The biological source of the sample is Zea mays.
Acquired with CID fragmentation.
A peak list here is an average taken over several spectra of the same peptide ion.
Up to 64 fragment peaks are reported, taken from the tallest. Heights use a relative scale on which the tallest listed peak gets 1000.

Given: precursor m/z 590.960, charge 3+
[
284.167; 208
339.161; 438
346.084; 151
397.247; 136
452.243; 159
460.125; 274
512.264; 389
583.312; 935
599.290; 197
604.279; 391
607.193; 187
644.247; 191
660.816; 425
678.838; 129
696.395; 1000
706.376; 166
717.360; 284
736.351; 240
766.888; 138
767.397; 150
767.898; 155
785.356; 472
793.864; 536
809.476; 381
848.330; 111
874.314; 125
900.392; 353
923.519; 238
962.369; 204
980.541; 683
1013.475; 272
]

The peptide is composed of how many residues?
Peptide length = 16 residues.

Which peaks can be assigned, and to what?
m/z 284.167: y2
m/z 346.084: int(DDD)
m/z 397.247: y3
m/z 460.125: int(DDDN)
m/z 583.312: y5
m/z 644.247: b6
m/z 678.838: y12(2+)
m/z 696.395: y6
m/z 736.351: y13(2+)
m/z 785.356: y14-NH3(2+)
m/z 793.864: y14(2+)
m/z 809.476: y7
m/z 848.330: b8
m/z 923.519: y8
m/z 962.369: b9
m/z 980.541: y9

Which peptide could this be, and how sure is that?
ALDDDNFGNLLADIHK (very high, 99%)

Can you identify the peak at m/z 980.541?
The signal at m/z 980.541 corresponds to y9, namely the last 9 residues (GNLLADIHK), charge 1+.

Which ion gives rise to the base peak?
That peak, m/z 696.395, is y6: the last 6 residues (LADIHK), charge 1+.

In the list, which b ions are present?
b6, b8 and b9.

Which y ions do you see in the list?
y2, y3, y5, y6, y7, y8, y9, y12, y13 and y14.